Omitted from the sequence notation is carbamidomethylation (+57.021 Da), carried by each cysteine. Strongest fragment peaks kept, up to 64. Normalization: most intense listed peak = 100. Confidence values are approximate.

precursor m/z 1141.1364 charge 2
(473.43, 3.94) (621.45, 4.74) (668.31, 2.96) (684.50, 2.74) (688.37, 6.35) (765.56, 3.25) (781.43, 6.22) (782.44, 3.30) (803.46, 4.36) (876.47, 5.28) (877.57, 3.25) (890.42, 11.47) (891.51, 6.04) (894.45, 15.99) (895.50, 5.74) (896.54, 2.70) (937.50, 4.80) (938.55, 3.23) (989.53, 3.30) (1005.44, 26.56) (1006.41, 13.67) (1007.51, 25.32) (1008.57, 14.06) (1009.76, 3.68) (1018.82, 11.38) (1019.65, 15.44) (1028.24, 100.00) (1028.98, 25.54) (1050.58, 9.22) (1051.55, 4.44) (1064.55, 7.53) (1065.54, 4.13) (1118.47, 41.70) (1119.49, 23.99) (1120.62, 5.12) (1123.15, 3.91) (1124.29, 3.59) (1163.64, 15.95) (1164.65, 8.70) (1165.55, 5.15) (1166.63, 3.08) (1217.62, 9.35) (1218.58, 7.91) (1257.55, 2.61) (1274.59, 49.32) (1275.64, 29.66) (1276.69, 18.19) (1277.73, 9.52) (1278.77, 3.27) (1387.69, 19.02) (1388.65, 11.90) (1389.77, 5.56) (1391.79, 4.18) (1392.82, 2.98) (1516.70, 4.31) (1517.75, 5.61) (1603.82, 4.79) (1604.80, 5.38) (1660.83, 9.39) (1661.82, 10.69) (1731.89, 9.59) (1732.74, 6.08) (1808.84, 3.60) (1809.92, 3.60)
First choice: LIPLIAGSEIGVLDSDSQNIVK
Posterior probability: 99%
Other contenders: none in contention
Molecular formula: C101H173N25O34 | Calculated mass: 2280.2577 Da | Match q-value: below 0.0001 | Measured neutral mass: 2280.258 Da | Stretches of unproven order: P3-I5, S17-Q18, N19-K22
Labelled peaks:
* 473.43 = y4
* 621.45 = b6
* 688.37 = y6
* 765.56 = b8
* 803.46 = y7
* 876.47 = b9-H2O
* 877.57 = b9-H2O M+1
* 890.42 = y8
* 891.51 = y8 M+1
* 894.45 = b9
* 895.50 = b9 M+1
* 989.53 = b10-H2O
* 1005.44 = y9
* 1006.41 = y9 M+1
* 1007.51 = b10
* 1008.57 = b10 M+1
* 1028.24 = y20++
* 1064.55 = b11
* 1065.54 = b11 M+1
* 1118.47 = y10
* 1119.49 = y10 M+1
* 1163.64 = b12
* 1164.65 = b12 M+1
* 1217.62 = y11
* 1218.58 = y11 M+1
* 1257.55 = y12-NH3
* 1274.59 = y12
* 1275.64 = y12 M+1
* 1387.69 = y13
* 1388.65 = y13 M+1
* 1391.79 = b14
* 1392.82 = b14 M+1
* 1516.70 = y14
* 1603.82 = y15
* 1604.80 = y15 M+1
* 1660.83 = y16
* 1661.82 = y16 M+1
* 1731.89 = y17
* 1732.74 = y17 M+1
* 1808.84 = b18
* 1809.92 = b18 M+1

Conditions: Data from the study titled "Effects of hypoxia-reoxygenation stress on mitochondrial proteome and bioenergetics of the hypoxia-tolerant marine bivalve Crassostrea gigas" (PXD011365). Species of origin: Magallana gigas. Experimental condition: material: gill mitochondria; extract: phosphoprotein-enriched mitochondrial proteins. Digestion: trypsin. MS2 resolution: low (0.5 m/z tolerance).